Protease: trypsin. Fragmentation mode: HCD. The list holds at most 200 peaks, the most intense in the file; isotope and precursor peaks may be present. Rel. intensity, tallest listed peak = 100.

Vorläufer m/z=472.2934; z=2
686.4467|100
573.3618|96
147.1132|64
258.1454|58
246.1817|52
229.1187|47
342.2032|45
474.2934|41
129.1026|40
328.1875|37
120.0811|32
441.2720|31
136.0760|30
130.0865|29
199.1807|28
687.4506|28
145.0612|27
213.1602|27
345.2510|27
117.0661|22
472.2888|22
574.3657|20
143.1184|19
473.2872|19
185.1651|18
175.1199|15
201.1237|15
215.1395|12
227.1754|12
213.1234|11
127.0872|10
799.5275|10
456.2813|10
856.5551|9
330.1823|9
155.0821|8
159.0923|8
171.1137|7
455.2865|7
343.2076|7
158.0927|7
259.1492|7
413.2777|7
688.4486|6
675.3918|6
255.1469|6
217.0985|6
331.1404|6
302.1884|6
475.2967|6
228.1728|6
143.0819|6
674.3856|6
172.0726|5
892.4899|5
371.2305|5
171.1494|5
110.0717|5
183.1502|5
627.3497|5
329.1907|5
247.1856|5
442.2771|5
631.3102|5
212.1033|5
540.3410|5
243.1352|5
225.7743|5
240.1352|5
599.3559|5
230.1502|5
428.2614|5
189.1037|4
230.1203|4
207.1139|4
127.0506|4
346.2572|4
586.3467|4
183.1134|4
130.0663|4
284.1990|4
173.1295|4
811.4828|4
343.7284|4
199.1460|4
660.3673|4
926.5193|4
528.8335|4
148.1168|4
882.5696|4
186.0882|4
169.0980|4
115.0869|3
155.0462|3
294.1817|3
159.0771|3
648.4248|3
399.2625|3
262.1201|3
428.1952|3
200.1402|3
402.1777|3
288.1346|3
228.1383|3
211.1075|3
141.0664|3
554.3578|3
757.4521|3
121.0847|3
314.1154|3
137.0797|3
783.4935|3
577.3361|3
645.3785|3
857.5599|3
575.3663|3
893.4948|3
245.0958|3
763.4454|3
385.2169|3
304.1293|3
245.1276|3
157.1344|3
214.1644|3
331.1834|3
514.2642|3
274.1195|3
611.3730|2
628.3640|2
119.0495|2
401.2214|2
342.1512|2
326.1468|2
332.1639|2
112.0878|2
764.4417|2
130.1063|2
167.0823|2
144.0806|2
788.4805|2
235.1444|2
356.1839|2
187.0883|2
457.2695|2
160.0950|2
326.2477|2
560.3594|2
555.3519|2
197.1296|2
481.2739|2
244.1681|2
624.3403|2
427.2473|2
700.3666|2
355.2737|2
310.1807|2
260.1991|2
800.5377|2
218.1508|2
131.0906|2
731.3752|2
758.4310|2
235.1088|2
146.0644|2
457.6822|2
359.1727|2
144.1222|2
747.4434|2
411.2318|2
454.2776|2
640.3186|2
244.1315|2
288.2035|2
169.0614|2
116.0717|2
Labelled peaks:
y1 147.11
y2 246.18
y3 345.25
y4 474.29
y5 573.36
y6 686.45
y6²⁺ 343.73
y7 799.53
y8 856.56
b2 145.06
b3 258.15
b4 371.23
y1-H2O 129.10
y1-NH3 130.09
y2-H2O 228.17
y4-H2O 456.28
y4-NH3 457.27
y5-H2O 555.35
b2-H2O 127.05
b3-H2O 240.14
a2 117.07
a3 230.15
internal-GL-CO 143.12
internal-GL 171.11
internal-VV-CO 171.15
internal-LV-CO 185.17
internal-VV 199.15
internal-LL-CO 199.18
internal-VE-CO 201.12
internal-VE-H2O 211.11
internal-LV 213.16
internal-LL 227.18
internal-VE 229.12
internal-GLL 284.20
internal-VEV 328.19
internal-LVE 342.20
internal-LVEV 441.27
internal-LLVE 455.29
y1-H2O iso1 130.11
y1-NH3 iso1 131.09
internal-GL-CO iso1 144.12
b2 iso1 146.06
y1 iso1 148.12
internal-LV iso1 214.16
internal-VE iso1 230.12
y2 iso1 247.19
b3 iso1 259.15
internal-VEV iso1 329.19
internal-LVE iso1 343.21
y3 iso1 346.26
internal-LVEV iso1 442.28
y4 iso1 475.30
y5 iso1 574.37
y5 iso2 575.37
y6 iso1 687.45
y6 iso2 688.45
y7 iso1 800.54
y8 iso1 857.56
Proposed peptides:
  SGLLVEVVK - firm
Chemical formula: C43H78N10O13 | Monoisotopic mass: 942.5750 Da | Error: -2.9 ppm | Matched intensity: 67% | Bonds covered: 8 of 8